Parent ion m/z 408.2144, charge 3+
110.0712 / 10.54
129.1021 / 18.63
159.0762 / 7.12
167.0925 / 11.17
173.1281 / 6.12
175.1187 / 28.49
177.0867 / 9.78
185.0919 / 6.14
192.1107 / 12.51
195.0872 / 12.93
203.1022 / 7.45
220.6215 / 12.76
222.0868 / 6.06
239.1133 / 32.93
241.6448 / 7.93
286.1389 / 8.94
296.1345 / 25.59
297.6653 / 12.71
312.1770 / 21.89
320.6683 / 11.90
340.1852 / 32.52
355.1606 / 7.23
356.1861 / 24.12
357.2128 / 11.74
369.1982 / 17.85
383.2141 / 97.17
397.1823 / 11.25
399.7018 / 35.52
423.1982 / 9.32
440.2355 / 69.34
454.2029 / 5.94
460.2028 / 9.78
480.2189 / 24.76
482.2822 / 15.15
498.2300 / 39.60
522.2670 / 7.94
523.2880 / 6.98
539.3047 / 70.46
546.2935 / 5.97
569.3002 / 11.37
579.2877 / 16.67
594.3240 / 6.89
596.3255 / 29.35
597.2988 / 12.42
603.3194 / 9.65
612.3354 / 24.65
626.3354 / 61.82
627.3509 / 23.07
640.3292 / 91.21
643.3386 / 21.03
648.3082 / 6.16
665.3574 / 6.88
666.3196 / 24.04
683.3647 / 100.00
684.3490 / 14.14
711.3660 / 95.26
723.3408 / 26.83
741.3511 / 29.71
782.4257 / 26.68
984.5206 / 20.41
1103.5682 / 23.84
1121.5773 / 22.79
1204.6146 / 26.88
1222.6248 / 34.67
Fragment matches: 175.1187: y(1) +R | 312.1770: y(2) +H | 440.2355: y(3) +Q | 220.6215: y(3)++ | 711.3660: y(5) +DR | 356.1861: y(5)++ | 498.2300: y(8)-NH3++ | 1222.6248: parent | 110.0712: immonium H
Match: IPATEDRQHR (90%)
Mods: none; Formula: C50H83N19O17; Calculated monoisotopic mass: 1221.6214 Da; Precursor error: -0.1 ppm; Explained intensity: 22%; Protein: KIF-binding protein (Kifbp, E0CXN7); Measured neutral mass: 1221.621 Da

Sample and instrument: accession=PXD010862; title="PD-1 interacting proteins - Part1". Source species: Mus musculus. Experimental condition: material: CD4+ effector T cells; extract: Strep-Tactin affinity purification of PD-1 complexes. The protein sample was treated with trypsin for digestion. Source instrument: Orbitrap Fusion Lumos. Fragment m/z values are singly charged equivalents where a charge could be assigned, and as recorded otherwise.